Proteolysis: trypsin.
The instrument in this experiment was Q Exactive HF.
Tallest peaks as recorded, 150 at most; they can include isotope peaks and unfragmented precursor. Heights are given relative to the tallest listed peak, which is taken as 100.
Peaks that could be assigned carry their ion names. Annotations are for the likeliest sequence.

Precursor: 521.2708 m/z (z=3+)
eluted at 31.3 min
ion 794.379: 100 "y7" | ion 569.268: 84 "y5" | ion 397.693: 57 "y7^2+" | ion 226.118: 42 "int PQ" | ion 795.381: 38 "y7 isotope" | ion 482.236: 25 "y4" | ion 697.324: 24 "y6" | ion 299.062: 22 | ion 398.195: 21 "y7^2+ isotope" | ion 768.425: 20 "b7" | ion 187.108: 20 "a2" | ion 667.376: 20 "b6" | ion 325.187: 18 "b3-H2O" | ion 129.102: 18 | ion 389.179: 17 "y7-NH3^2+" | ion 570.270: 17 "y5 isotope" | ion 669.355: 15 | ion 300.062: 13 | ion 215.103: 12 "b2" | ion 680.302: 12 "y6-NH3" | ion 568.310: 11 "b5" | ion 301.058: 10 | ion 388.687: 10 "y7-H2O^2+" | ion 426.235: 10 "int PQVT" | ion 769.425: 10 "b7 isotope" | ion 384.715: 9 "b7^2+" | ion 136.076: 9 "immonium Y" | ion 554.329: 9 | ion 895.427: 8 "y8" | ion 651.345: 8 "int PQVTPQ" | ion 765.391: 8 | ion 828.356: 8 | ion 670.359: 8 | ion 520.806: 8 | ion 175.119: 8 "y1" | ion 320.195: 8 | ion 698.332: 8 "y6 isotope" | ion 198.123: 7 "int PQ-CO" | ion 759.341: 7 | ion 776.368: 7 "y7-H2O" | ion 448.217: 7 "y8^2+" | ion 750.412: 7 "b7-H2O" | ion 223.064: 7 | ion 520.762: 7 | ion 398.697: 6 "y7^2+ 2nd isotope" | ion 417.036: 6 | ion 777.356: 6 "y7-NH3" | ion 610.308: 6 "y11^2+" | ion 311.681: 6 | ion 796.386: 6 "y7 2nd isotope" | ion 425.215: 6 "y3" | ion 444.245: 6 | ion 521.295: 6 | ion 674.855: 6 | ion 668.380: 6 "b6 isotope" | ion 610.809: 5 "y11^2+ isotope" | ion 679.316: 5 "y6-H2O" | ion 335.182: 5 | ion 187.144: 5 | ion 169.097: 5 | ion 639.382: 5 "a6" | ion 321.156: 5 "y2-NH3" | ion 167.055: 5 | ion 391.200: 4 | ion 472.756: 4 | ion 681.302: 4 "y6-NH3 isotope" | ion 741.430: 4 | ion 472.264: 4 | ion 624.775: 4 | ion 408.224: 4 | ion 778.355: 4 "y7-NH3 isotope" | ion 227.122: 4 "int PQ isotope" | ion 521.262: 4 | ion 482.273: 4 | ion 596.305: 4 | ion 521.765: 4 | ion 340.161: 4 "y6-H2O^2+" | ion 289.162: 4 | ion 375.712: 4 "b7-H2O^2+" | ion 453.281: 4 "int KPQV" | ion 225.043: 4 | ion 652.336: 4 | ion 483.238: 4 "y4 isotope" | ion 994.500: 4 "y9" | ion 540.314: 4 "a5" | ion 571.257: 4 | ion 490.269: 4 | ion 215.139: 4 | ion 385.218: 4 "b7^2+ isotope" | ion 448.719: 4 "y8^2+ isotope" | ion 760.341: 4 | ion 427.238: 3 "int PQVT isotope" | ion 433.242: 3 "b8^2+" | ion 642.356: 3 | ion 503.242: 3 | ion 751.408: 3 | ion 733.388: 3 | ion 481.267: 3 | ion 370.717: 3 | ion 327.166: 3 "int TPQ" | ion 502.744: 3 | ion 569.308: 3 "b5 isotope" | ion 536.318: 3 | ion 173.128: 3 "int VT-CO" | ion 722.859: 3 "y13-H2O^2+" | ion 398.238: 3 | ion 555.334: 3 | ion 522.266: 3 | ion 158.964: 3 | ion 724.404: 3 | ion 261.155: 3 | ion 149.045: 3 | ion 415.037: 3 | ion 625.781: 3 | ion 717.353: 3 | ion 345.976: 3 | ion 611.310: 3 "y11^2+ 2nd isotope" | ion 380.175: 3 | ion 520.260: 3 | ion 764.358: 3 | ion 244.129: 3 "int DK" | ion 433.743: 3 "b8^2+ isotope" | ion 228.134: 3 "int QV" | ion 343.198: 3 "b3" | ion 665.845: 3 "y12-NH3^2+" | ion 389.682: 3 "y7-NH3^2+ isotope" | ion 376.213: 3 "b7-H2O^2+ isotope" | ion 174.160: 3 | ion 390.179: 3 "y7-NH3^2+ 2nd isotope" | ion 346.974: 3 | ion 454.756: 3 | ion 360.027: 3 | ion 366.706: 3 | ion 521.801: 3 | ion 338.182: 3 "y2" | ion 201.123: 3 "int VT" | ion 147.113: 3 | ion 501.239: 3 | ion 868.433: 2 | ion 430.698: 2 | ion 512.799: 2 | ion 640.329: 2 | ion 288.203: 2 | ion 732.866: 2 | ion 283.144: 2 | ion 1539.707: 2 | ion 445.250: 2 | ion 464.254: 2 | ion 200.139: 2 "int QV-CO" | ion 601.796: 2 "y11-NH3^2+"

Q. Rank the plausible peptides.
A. VDKPQVTPQSGSYR (99%)